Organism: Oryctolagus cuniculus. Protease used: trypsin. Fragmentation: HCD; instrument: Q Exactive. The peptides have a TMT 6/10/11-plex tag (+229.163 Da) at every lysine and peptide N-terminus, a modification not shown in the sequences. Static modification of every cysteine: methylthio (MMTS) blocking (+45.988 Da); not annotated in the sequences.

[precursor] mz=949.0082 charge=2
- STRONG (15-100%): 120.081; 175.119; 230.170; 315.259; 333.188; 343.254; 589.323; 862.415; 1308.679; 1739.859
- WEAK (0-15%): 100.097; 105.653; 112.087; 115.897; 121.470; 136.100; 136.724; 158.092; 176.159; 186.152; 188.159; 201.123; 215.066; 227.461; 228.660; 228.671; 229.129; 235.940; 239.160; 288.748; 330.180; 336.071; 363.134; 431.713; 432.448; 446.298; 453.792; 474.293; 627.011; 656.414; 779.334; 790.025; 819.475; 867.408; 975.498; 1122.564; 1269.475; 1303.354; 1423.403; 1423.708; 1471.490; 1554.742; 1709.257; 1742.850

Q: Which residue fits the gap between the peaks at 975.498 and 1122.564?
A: The difference is 147.066, which corresponds to phenylalanine (F), residue mass 147.068.

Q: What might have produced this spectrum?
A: LMDGSEIFSLLESAR
Certainty: strong
Other contenders: none in contention

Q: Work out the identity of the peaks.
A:
- immonium R-NH3, 112.087
- immonium F, 120.081
- y1-NH3, 158.092
- y1, 175.119
- internal SL, 201.123
- y2-NH3, 229.129
- tag ion, 230.170
- a1, 315.259
- y3, 333.188
- b1, 343.254
- a2, 446.298
- b2, 474.293
- b3, 589.323
- b6, 862.415
- b7, 975.498
- b8, 1122.564
- y12, 1308.679
- y13, 1423.708
- y14, 1554.742

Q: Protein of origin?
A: Erythrocyte membrane protein band 4.1 like 3 (EPB41L3, A0A5F9DBM6), residues 1146 to 1160.